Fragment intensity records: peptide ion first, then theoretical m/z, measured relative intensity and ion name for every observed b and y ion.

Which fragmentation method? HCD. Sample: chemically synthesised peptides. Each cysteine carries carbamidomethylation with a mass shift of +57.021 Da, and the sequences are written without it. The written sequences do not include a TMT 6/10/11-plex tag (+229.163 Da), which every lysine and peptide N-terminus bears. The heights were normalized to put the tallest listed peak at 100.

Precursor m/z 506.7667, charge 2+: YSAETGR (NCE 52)
[175.119,100.0] [y1]
[232.140,22.1] [y2]
[333.188,51.6] [y3]
[393.234,46.3] [b1]
[480.266,73.7] [b2]
[533.268,16.8] [y5]
[551.303,63.1] [b3]
[620.300,20.0] [y6]
[680.345,23.2] [b4]

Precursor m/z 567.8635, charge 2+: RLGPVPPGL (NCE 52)
[132.102,3.0] [y1]
[189.123,7.0] [y2]
[286.176,100.0] [y3]
[327.218,39.0] [b4 2+]
[376.753,4.0] [b5 2+]
[383.229,36.0] [y4]
[386.271,33.0] [b1]
[425.279,4.0] [b6 2+]
[499.355,6.0] [b2]
[556.377,13.0] [b3]
[653.430,24.0] [b4]
[752.498,5.0] [b5]

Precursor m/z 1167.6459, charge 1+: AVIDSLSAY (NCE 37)
[182.081,2.0] [y1]
[301.207,100.0] [b1]
[400.276,98.0] [b2]
[513.360,25.0] [b3]
[628.387,96.0] [b4]
[715.419,37.0] [b5]
[828.503,9.0] [b6]
[915.535,7.0] [b7]
[986.572,1.0] [b8]

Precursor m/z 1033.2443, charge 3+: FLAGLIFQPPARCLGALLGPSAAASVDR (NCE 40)
[175.119,100.0] [y1]
[290.146,5.0] [y2]
[377.239,71.0] [b1]
[389.214,9.0] [y3]
[476.246,7.0] [y4]
[490.323,50.0] [b2]
[547.283,10.0] [y5]
[561.360,27.0] [b3]
[618.381,58.0] [b4]
[689.358,6.0] [y7]
[731.465,75.0] [b5]
[844.549,49.0] [b6]
[873.442,14.0] [y9]
[930.464,34.0] [y10]
[936.032,7.0] [b15 2+]
[941.502,6.0] [y19 2+]
[971.550,27.0] [b16 2+]
[990.028,32.0] [y20 2+]
[991.618,27.0] [b7]
[1028.092,18.0] [b17 2+]
[1043.548,15.0] [y11]
[1084.634,16.0] [b18 2+]
[1113.145,11.0] [b19 2+]
[1119.676,25.0] [b8]
[1127.592,14.0] [y22 2+]
[1156.632,10.0] [y12]
[1184.134,12.0] [y23 2+]
[1227.669,7.0] [y13]
[1269.187,20.0] [y25 2+]
[1284.691,18.0] [y14]
[1304.705,29.0] [y26 2+]
[1361.247,26.0] [y27 2+]
[1397.775,7.0] [y15]
[1462.307,7.0] [b27 2+]
[1557.805,8.0] [y16]

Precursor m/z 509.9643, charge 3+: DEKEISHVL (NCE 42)
[132.102,3.0] [y1]
[231.170,7.0] [y2]
[345.197,8.0] [b1]
[368.229,1.0] [y3]
[416.252,16.0] [b3 2+]
[474.240,5.0] [b2]
[480.774,100.0] [b4 2+]
[537.316,60.0] [b5 2+]
[580.832,96.0] [b6 2+]
[649.361,6.0] [b7 2+]
[960.540,4.0] [b4]
[1073.624,1.0] [b5]
[1160.656,2.0] [b6]

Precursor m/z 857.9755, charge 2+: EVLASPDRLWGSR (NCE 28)
[175.119,57.0] [y1]
[262.151,5.0] [y2]
[319.172,13.0] [y3]
[359.213,82.0] [b1]
[387.722,5.0] [y6 2+]
[458.281,67.0] [b2]
[505.252,14.0] [y4]
[549.311,6.0] [b8 2+]
[571.365,58.0] [b3]
[618.336,50.0] [y5]
[629.339,5.0] [y11 2+]
[642.402,58.0] [b4]
[678.873,59.0] [y12 2+]
[727.404,14.0] [b11 2+]
[729.434,47.0] [b5]
[770.920,46.0] [b12 2+]
[774.437,74.0] [y6]
[826.487,100.0] [b6]
[941.514,86.0] [b7]
[986.517,10.0] [y8]
[1073.549,9.0] [y9]
[1097.615,10.0] [b8]
[1144.586,12.0] [y10]
[1257.670,8.0] [y11]
[1356.738,11.0] [y12]
[1540.832,36.0] [b12]

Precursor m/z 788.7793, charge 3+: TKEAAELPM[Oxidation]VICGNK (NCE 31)
[354.189,7.0] [y4 2+]
[376.276,9.0] [y1]
[409.263,5.0] [b3 2+]
[410.731,3.0] [y5 2+]
[444.781,5.0] [b4 2+]
[480.300,8.0] [b5 2+]
[490.319,7.0] [y2]
[544.821,70.0] [b6 2+]
[547.340,34.0] [y3]
[582.309,44.0] [y8 2+]
[601.363,100.0] [b7 2+]
[638.851,3.0] [y9 2+]
[649.890,14.0] [b8 2+]
[707.371,70.0] [y4]
[723.407,42.0] [b9 2+]
[772.942,30.0] [b10 2+]
[817.518,2.0] [b3]
[820.455,41.0] [y5]
[829.484,13.0] [b11 2+]
[888.555,2.0] [b4]
[909.499,3.0] [b12 2+]
[919.523,16.0] [y6]
[959.593,5.0] [b5]
[995.031,1.0] [b14 2+]
[1066.559,4.0] [y7]
[1088.635,27.0] [b6]
[1163.611,19.0] [y8]
[1201.719,43.0] [b7]
[1276.695,1.0] [y9]
[1445.807,1.0] [b9]
[1544.876,1.0] [b10]

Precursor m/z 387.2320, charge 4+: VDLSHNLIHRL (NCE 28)
[132.102,2.0] [y1]
[213.135,12.0] [y3 2+]
[288.203,10.0] [y2]
[301.515,10.0] [y7 3+]
[326.219,2.0] [y5 2+]
[329.239,13.0] [b1]
[330.526,9.0] [y8 3+]
[368.221,11.0] [y9 3+]
[383.240,12.0] [y6 2+]
[391.224,21.0] [b5 2+]
[425.262,85.0] [y3]
[444.266,100.0] [b2]
[448.245,88.0] [b6 2+]
[451.770,35.0] [y7 2+]
[495.286,30.0] [y8 2+]
[504.787,28.0] [b7 2+]
[538.346,15.0] [y4]
[551.828,2.0] [y9 2+]
[557.350,24.0] [b3]
[609.341,4.0] [y10 2+]
[644.382,11.0] [b4]
[651.430,9.0] [y5]
[765.473,17.0] [y6]
[781.441,1.0] [b5]

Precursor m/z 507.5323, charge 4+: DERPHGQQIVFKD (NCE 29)
[134.045,3.0] [y1]
[319.689,4.0] [y3 2+]
[345.197,7.0] [b1]
[350.516,4.0] [b7 3+]
[369.223,1.0] [y4 2+]
[393.202,48.0] [b8 3+]
[430.897,6.0] [b9 3+]
[432.730,2.0] [b5 2+]
[461.241,1.0] [b6 2+]
[491.303,25.0] [y2]
[525.270,19.0] [b7 2+]
[589.299,100.0] [b8 2+]
[632.028,1.0] [b12 3+]
[638.371,53.0] [y3]
[645.841,48.0] [b9 2+]
[695.375,13.0] [b10 2+]
[737.440,14.0] [y4]

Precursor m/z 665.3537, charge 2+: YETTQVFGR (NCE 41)
[175.119,100.0] [y1]
[232.140,13.0] [y2]
[379.209,13.0] [y3]
[393.234,24.0] [b1]
[478.277,9.0] [y4]
[522.276,39.0] [b2]
[606.336,13.0] [y5]
[623.324,35.0] [b3]
[707.383,13.0] [y6]
[724.371,41.0] [b4]
[808.431,32.0] [y7]
[852.430,55.0] [b5]
[937.474,13.0] [y8]
[951.498,16.0] [b6]
[1098.567,7.0] [b7]
[1155.588,16.0] [b8]

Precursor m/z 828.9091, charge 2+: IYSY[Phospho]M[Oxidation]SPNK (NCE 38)
[343.254,100.0] [b1]
[376.276,38.0] [y1]
[490.319,7.0] [y2]
[506.318,42.0] [b2]
[587.371,85.0] [y3]
[593.350,22.0] [b3]
[674.403,32.0] [y4]
[836.379,10.0] [b4]
[983.415,3.0] [b5]
[1151.500,3.0] [y7]
[1314.564,3.0] [y8]

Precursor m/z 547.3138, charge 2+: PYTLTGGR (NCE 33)
[175.119,100.0] [y1]
[232.140,5.0] [y2]
[289.162,17.0] [y3]
[390.210,24.0] [y4]
[490.286,39.0] [b2]
[503.294,30.0] [y5]
[591.334,81.0] [b3]
[604.341,36.0] [y6]
[704.418,77.0] [b4]
[767.405,29.0] [y7]
[805.466,64.0] [b5]
[862.487,31.0] [b6]
[919.509,58.0] [b7]

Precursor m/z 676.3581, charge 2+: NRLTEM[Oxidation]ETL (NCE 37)
[132.102,27.4] [y1]
[233.150,74.2] [y2]
[344.213,9.7] [b1]
[357.727,12.9] [b4 2+]
[362.192,3.2] [y3]
[422.248,100.0] [b5 2+]
[495.766,17.7] [b6 2+]
[500.314,14.5] [b2]
[560.287,50.0] [b7 2+]
[610.811,29.0] [b8 2+]
[714.446,6.5] [b4]
[843.489,21.0] [b5]
[990.524,3.2] [b6]
[1119.567,4.8] [b7]